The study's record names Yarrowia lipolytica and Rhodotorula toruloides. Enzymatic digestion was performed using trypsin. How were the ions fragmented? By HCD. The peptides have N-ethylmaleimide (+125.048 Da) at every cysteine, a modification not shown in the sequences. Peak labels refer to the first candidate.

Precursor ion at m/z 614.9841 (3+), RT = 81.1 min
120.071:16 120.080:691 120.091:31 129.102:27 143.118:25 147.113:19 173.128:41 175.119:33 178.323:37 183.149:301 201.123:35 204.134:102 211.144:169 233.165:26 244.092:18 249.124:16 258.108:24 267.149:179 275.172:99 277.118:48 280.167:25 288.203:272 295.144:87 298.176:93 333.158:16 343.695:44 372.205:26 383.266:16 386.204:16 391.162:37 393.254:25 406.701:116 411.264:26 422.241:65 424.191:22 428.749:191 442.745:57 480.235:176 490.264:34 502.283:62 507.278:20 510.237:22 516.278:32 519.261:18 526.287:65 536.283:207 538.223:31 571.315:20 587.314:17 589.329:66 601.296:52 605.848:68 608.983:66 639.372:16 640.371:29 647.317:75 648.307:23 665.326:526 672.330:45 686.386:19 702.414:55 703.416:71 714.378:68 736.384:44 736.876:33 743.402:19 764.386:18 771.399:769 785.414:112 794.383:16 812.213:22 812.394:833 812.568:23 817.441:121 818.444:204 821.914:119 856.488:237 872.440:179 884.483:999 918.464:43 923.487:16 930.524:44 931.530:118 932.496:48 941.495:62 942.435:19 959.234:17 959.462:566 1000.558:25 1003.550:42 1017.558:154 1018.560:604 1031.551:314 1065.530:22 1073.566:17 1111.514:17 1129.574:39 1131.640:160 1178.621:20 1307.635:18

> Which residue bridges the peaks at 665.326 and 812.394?
Observed difference: 147.068. Matching residue: phenylalanine (F). Residue mass: 147.068.

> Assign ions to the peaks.
m/z 147.113: y1
m/z 204.134: y2
m/z 275.172: y3
m/z 422.241: y4
m/z 536.283: y5
m/z 665.326: y6
m/z 812.394: y7
m/z 406.701: y7++
m/z 959.462: y8
m/z 480.235: y8++
m/z 1129.574: y10
m/z 821.914: y14++
m/z 872.440: y15++
m/z 201.123: b2
m/z 601.296: b5
m/z 714.378: b6
m/z 771.399: b7
m/z 386.204: b7++
m/z 884.483: b8
m/z 442.745: b8++
m/z 1031.551: b9
m/z 516.278: b9++
m/z 1178.621: b10
m/z 129.102: y1-H2O
m/z 519.261: y5-NH3
m/z 647.317: y6-H2O
m/z 794.383: y7-H2O
m/z 942.435: y8-NH3
m/z 507.278: b9-H2O++
m/z 173.128: a2
m/z 686.386: a6
m/z 743.402: a7
m/z 856.488: a8
m/z 608.983: p-H2O+++
m/z 244.092: int. EN
m/z 249.124: int. FE-CO
m/z 267.149: int. FF-CO
m/z 277.118: int. FE
m/z 295.144: int. FF
m/z 333.158: int. NFA
m/z 391.162: int. FEN
m/z 120.080: imm(F)

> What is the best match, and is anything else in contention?
1. VTDRELGIFFENFAGK - 0.99

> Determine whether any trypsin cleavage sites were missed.
Missed cleavages: 1; C-terminal to R4.

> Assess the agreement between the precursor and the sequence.
Calc. m/z 614.9843, error -0.4 ppm.